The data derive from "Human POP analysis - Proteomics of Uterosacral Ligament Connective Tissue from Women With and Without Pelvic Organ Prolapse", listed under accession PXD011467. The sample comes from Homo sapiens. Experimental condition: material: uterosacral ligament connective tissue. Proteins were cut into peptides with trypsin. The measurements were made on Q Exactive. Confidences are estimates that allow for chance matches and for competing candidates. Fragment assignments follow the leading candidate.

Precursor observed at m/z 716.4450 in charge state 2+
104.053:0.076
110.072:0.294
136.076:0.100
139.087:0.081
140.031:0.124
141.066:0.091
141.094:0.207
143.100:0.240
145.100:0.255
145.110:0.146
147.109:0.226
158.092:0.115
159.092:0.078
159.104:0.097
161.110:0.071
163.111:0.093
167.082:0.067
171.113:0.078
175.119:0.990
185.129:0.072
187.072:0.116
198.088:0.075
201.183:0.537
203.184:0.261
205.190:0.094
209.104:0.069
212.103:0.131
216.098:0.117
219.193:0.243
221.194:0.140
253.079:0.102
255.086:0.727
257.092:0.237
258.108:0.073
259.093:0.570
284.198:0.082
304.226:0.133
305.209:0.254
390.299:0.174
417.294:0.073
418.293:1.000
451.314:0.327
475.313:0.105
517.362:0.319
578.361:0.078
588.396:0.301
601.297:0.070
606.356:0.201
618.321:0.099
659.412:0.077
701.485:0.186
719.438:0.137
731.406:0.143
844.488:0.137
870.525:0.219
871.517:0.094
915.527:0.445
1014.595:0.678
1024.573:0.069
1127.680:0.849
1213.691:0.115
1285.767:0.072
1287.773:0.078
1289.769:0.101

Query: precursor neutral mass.
The m/z less the proton mass (1.00728), all multiplied by 2, is 1430.875 Da.

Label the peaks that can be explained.
m/z 175.12: y1
m/z 618.32: y5
m/z 731.41: y6
m/z 844.49: y7
m/z 915.53: y8
m/z 1014.60: y9
m/z 418.29: b1
m/z 517.36: b2
m/z 588.40: b3
m/z 701.49: b4
m/z 158.09: y1-NH3
m/z 601.30: y5-NH3
m/z 390.30: a1
m/z 284.20: internal-VAL

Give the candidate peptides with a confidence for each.
[+304.2054]-LVALLNTLDR
Confidence: high

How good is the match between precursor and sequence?
Compared with the calculated m/z (716.4455), the error amounts to -0.6 ppm.

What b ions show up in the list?
b1, b2, b3 and b4.